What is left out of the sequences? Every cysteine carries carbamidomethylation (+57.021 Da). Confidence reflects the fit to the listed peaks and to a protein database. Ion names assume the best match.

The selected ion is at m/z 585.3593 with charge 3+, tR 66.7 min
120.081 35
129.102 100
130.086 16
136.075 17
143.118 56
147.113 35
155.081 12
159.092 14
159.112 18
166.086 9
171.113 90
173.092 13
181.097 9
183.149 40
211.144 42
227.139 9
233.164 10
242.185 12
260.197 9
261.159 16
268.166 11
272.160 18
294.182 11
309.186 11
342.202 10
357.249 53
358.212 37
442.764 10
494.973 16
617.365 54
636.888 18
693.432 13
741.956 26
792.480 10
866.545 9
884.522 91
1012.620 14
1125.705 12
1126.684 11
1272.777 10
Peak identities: Imm-F 120.081 | y(1)-H2O+ 129.102 | y(1)-NH3+ 130.086 | Imm-Y 136.075 | a(2)+ 143.118 | y(1)+ 147.113 | internal PG 155.081 | b(2)+ 171.113 | internal AT 173.092 | internal PL-CO 183.149 | internal PL 211.144 | internal LF-CO 233.164 | y(2)-H2O+ 242.185 | y(2)+ 260.197 | internal LF 261.159 | internal PGI 268.166 | b(3)+ 272.160 | y(5)++ 309.186 | y(3)+ 357.249 | internal PLF 358.212 | y(8)++ 442.764 | y(13)+++ 494.973 | y(5)+ 617.365 | y(11)++ 636.888 | y(12)++ 693.432 | y(13)++ 741.956 | y(14)++ 792.480 | y(8)+ 884.522 | y(9)+ 1012.620 | y(10)+ 1125.705 | y(11)+ 1272.777
Best hit: VATPLFLKPGIPYPIK
Estimated probability: 99%
Elemental formula: C88H140N18O19 | Calculated mass: 1753.0542 Da | Precursor error: +1.1 ppm | Backbone bonds with an ion: 11 of 15 | Source protein: Complement C5 (C5, P01031) | Taxon: Homo sapiens | Measured neutral mass: 1753.056 Da

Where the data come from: The material is from Homo sapiens. The sample: material: ejaculated spermatozoa. MS/MS fragmentation: HCD.